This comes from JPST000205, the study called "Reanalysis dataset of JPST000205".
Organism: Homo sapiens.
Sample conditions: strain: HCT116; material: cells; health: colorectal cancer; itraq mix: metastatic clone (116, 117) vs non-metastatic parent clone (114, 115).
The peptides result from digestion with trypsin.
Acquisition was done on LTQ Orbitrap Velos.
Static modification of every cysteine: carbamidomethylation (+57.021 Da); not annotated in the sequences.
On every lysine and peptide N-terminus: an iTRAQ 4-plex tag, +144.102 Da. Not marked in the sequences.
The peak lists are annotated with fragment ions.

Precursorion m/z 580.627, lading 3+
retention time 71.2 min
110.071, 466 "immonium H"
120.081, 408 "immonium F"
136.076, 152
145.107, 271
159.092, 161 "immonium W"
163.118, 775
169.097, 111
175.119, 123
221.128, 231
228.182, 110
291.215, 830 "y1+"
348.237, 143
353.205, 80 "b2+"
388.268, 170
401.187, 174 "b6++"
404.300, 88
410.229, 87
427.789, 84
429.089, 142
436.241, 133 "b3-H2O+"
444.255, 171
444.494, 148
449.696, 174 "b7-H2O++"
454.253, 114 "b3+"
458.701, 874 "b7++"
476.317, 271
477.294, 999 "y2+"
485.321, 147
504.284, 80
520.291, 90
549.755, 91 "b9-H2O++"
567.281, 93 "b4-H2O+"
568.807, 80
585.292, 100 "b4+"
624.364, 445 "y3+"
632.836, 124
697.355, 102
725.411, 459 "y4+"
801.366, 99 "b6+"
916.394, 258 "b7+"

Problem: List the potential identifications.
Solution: AHTMTDDVTFWK - high, 99%

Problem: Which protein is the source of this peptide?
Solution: Clathrin heavy chain 1 (CLTC, Q00610), residues 101 to 112.

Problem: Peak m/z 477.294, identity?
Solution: The peak at m/z 477.294 is assigned to y2+, which represents the last 2 residues (WK), charge 1+.

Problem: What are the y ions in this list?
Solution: y1, y2, y3 and y4.

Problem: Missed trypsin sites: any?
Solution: No.